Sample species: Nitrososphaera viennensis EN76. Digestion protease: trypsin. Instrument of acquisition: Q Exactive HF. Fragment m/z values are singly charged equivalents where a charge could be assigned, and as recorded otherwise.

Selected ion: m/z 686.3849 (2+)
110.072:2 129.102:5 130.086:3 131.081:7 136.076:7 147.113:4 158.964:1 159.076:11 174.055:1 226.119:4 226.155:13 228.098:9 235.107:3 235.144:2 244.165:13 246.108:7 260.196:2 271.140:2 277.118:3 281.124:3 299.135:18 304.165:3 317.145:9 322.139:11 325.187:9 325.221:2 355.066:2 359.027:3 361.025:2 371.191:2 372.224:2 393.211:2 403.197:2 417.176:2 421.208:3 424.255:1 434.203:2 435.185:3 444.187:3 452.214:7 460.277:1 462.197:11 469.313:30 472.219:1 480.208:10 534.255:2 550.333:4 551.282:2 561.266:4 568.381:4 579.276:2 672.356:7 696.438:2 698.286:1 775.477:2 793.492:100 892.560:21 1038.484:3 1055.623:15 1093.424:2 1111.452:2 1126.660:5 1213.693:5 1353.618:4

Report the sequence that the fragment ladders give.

At charge 2+, a precursor m/z of 686.3849 gives a neutral mass of 1370.755 Da.

y ions, from the C-terminus, starting at water plus a proton (19.018):
y1 147.113: +128.095 = K
y2 244.165: +97.052 = P
y4 469.313: +225.148 = a mass that would fit K + P
y5 568.381: +99.068 = V
y6 696.438: +128.057 = Q
y7 793.492: +97.054 = P
y8 892.560: +99.068 = V
y9 1055.623: +163.063 = Y
y10 1126.660: +71.037 = A
y11 1213.693: +87.033 = S
MH+ minus the last y ion: 158.07 = a mass that would fit A + S, or G + T

From the N-terminus, the b series, with one proton (1.007) as its origin:
b2 159.076: +158.069 = a mass that would fit A + S, or G + T
b3 246.108: +87.032 = S
b4 317.145: +71.037 = A
b5 480.208: +163.063 = Y
b6 579.276: +99.068 = V

Partial sequence: <158.069>SAYVPQV<225.148>PK.

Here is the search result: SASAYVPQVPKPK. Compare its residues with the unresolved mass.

158.069: SA, 158.069 by calculation
225.148: PK, 225.148 by calculation
The peptide's calculated mass is 1370.756 Da.

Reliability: 99%
Peak identities: y1-H2O at 129.102, y1-NH3 at 130.086, a2 at 131.081, immonium Y at 136.076, y1 at 147.113, b2 at 159.076, internal PQ at 226.119, y2-H2O at 226.155, b3-H2O at 228.098, internal AY at 235.107, y2 at 244.165, b3 at 246.108, b4-H2O at 299.135, b4 at 317.145, internal SAY at 322.139, internal VPQ at 325.187, internal VPK at 325.221, internal SAYV at 421.208, internal VPQV at 424.255, a5 at 452.214, b5-H2O at 462.197, y4 at 469.313, b5 at 480.208, internal PQVPK at 550.333, a6 at 551.282, b6-H2O at 561.266, y5 at 568.381, b6 at 579.276, y6 at 696.438, y7 at 793.492, y8 at 892.560, y9 at 1055.623, y10 at 1126.660, y11 at 1213.693